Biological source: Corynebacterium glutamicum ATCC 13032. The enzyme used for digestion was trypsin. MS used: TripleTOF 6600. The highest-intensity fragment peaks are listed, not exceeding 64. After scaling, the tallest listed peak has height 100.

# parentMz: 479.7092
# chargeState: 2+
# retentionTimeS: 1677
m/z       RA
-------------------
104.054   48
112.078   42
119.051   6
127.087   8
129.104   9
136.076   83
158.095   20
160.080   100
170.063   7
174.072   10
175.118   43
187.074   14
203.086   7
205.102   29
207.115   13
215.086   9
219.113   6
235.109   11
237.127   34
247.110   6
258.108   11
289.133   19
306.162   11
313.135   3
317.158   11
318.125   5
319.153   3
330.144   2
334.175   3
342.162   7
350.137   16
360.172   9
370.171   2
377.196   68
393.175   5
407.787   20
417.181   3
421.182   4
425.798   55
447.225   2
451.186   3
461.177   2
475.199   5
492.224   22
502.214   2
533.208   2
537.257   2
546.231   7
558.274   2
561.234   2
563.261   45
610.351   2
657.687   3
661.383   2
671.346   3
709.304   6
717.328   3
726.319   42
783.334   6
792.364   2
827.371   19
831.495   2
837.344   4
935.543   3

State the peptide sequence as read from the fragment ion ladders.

The precursor at m/z 479.7092, charge 2+, has a neutral mass of 957.404 Da.

With water plus a proton (19.018) as the starting point, the y ladder from the C-terminus reads:
y1 175.118: +156.100 = R
y2 306.162: +131.044 = M
y3 377.196: +71.034 = A
y4 492.224: +115.028 = D
y5 563.261: +71.037 = A
y6 726.319: +163.058 = Y
y7 827.371: +101.052 = T
The whole peptide (MH+) lies 131.04 above the last y ion, matching M

MTYADAMR matches; calculated mass 957.405 Da.

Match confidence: near certain, 99%
Peak annotations: immonium Y (136.076), y3 (377.196), immonium M (104.054), y5 (563.261), y1 (175.118), y6 (726.319), a2 (205.102), y4 (492.224), y2-NH3 (289.133), y7 (827.371), int YAD (350.137), int YA-CO (207.115), int ADA (258.108), y2 (306.162), int YA (235.109), b2-H2O (215.086), y3-NH3 (360.172), y5-NH3 (546.231), int AM (203.086), y6-NH3 (709.304), y4-NH3 (475.199), int TYAD (451.186)